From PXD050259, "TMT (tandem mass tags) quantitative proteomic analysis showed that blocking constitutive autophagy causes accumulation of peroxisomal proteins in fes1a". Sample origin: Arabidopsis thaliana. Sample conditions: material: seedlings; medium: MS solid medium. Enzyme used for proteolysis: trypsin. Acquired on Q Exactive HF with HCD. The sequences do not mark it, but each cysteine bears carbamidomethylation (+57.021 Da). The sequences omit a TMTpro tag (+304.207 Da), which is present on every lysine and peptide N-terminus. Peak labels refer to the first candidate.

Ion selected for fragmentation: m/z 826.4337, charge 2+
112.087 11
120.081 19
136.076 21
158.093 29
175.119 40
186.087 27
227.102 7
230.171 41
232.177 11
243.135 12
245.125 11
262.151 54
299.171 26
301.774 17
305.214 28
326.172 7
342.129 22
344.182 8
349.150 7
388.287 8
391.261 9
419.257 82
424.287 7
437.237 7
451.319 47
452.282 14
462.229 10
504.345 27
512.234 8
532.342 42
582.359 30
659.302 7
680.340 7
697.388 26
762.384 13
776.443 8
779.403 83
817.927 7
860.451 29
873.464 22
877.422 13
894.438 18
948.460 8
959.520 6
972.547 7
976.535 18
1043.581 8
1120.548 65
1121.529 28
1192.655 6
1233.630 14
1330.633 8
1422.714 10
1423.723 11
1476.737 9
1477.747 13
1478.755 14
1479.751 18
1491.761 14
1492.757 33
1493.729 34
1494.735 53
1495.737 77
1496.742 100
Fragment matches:
mz,ion
779.403,y7
419.257,b1
1120.548,y10
262.151,y2
532.342,b2
175.119,y1
158.093,y1-NH3
305.214,intact tag
504.345,a2
873.464,b5
342.129,int(PED)
120.081,immonium F
894.438,y8
1479.751,b11 13C2
1478.755,b11 13C
1233.630,y11
877.422,y8-NH3
762.384,y7-NH3
1477.747,b11
112.087,immonium R-NH3
245.125,y2-NH3
462.229,y4
391.261,a1
512.234,y9²⁺
1043.581,b7
817.927,precursor-NH3²⁺
972.547,b6
227.102,int(PE)
680.340,y6
659.302,int(PEDVAF)
ID: NIPEDVAFAESR
Confidence: 99%
Modified residues: only the fixed ones | Calculated monoisotopic mass: 1650.8538 Da | Intensity explained: 48% | Bond coverage: 10 of 11 | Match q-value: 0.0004 | Residues the ladder does not order: A9-E10